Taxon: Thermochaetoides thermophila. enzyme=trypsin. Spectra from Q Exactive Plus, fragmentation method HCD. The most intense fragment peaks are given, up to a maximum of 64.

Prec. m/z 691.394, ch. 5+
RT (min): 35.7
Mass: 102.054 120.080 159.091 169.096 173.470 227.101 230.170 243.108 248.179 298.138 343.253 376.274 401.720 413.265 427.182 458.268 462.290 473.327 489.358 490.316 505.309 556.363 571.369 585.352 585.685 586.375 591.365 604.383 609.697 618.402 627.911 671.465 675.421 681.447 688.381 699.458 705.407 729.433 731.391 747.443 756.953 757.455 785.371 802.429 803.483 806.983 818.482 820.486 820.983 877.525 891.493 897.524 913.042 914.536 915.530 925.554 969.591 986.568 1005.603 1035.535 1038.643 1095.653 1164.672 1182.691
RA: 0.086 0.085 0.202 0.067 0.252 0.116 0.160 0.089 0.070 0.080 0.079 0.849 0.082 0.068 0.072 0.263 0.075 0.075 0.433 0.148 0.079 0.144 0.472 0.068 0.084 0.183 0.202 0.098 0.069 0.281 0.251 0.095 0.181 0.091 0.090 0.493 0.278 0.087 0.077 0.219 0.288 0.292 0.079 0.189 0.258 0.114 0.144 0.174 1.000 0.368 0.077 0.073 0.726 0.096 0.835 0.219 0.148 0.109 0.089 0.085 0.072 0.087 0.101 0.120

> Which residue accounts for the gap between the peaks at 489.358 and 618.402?
Difference 129.044, in line with glutamate (E) (residue mass 129.043).

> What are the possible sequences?
[TMT6plex]-IAAAIDK[TMT6plex]LEEQIAIAESAGNAPAEELK[TMT6plex]
Est. probability: 0.99

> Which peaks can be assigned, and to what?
{"E immonium": 102.054, "int(AP)": 169.096, "cleaved tag": 230.170, "int(AGN)": 243.108, "int(PAE)": 298.138, "b1": 343.253, "y1": 376.274, "int(PAEE)": 427.182, "y6++": 458.268, "y2": 489.358, "b4": 556.363, "b7++": 571.369, "y3": 618.402, "b8++": 627.911, "y4-H2O": 729.433, "y4": 747.443, "b10++": 756.953, "b10++ 13C": 757.455, "y5": 818.482, "b11++": 820.983, "b12++": 877.525, "y6-H2O": 897.524, "b13++": 913.042, "y6": 915.530, "b14++": 969.591, "y7": 986.568}
Another precursor seems to contribute: [TMT6plex]-LVGSIPELGSWNTNK[TMT6plex] (3+, m/z 691.73): y2 490.316, b4 586.375, y3 591.365, b5 699.458, y4 705.407, b7 925.554, y7 1035.535, b9 1095.653, b10 1182.691